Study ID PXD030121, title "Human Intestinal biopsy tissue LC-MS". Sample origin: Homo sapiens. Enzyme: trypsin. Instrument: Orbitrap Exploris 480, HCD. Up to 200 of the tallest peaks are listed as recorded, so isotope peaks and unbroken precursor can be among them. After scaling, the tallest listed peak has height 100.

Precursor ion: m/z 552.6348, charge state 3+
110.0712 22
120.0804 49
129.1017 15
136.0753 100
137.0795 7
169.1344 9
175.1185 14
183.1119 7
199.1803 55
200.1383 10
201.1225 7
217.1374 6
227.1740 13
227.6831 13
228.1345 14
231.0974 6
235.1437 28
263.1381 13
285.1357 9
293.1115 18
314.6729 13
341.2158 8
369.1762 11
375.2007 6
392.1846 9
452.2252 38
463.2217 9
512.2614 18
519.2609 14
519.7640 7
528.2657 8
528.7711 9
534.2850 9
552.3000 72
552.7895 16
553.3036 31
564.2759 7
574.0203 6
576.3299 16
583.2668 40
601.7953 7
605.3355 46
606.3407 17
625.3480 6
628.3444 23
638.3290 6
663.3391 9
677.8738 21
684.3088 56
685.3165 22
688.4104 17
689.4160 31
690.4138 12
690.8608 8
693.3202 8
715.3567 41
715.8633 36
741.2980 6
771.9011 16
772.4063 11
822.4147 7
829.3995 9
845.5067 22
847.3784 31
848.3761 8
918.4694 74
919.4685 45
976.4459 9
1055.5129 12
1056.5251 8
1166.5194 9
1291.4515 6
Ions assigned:
| m/z | ion |
|---|---|
| 175.1185 | y1 +R |
| 605.3355 | y5 |
| 918.4694 | y8 +PTD |
| 1055.5129 | y9 +H |
| 528.2657 | y9++ |
| 601.7953 | y10++ +F |
| 715.3567 | y12++ +NI |
| 771.9011 | y13++ +L |
| 227.1740 | b2 +LL |
| 341.2158 | b3 +N |
| 392.1846 | y3-NH3 |
| 519.2609 | y9-H2O++ |
| 199.1803 | a2 |
| 200.1383 | internal-LN-CO |
| 228.1345 | internal-LN |
| 375.2007 | internal-NIF |
| 512.2614 | internal-NIFH |
| 110.0712 | imm H |
| 120.0804 | imm F |
| 136.0753 | imm Y |
| 137.0795 | imm Y M+1 |
| 519.7640 | y9-H2O++ M+1 |
| 528.7711 | y9++ M+1 |
| 606.3407 | y5 M+1 |
| 715.8633 | y12++ M+1 |
| 772.4063 | y13++ M+1 |
| 919.4685 | y8 M+1 |
| 1056.5251 | y9 M+1 |
Match: LLNIFHPTDPVAYR [very high, 99%]
PTMs: none
Molecular formula: C78H118N20O20
Calculated mass: 1654.8831 Da
Matched intensity: 48%
Cleavages seen: 8 of 13
Stretches of unproven order: P7-D9, P10-Y13